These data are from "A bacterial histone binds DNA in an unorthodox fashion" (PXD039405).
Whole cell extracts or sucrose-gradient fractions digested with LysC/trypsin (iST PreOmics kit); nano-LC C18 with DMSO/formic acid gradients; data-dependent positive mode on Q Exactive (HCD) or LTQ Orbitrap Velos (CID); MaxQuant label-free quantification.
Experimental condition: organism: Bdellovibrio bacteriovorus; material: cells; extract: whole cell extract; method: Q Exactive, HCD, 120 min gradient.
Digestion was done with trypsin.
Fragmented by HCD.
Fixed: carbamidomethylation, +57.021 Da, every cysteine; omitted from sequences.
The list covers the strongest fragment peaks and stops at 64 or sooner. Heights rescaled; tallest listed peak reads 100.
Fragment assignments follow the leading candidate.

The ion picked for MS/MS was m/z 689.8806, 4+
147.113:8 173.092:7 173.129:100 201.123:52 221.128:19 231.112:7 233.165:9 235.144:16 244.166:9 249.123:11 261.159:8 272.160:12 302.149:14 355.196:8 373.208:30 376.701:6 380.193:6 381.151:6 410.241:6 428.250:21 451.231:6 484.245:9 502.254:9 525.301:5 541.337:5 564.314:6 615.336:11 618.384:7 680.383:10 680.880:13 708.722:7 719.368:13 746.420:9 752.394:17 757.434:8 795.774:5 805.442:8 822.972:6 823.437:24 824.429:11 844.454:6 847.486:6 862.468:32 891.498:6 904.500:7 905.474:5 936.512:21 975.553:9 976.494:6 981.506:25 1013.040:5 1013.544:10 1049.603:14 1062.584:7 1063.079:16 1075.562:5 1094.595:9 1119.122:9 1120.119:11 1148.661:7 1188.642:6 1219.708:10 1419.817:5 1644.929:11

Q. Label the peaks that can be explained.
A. y1 147.11, y4 502.25, y5 615.34, y6 752.39, y6^2+ 376.70, y7 823.44, y8 936.51, y9 1049.60, y9^2+ 525.30, y10 1148.66, y11 1219.71, y13 1419.82, y15 1644.93, y15^2+ 822.97, y16^2+ 891.50, y18^2+ 1013.04, y19^2+ 1062.58, y19^3+ 708.72, y20^2+ 1119.12, y20^3+ 746.42, b2 201.12, b3 272.16, b4 373.21, y4-H2O 484.25, b4-H2O 355.20, b20-NH3^2+ 1063.08, a2 173.13, a3 244.17, int. AT 173.09, int. TF-CO 221.13, int. TF-H2O 231.11, int. FL-CO 233.17, int. TF 249.12, int. FL 261.16, int. HLE 380.19, int. NEH 381.15, int. AHLE 451.23, y18^2+ iso1 1013.54

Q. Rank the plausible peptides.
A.
- SLATFLVNEHPQTVAVILAHLEPEK (confidence 99%)

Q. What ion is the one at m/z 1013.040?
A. The peak at m/z 1013.040 is assigned to y18^2+, which represents the last 18 residues (NEHPQTVAVILAHLEPEK), charge 2+.

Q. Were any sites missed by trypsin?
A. None were missed.

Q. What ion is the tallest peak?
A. The ion a2 accounts for m/z 173.129: the first 2 residues (SL), charge 1+, minus CO.

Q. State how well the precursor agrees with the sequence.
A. The theoretical value, m/z 689.8800, yields a relative error of +0.9 ppm.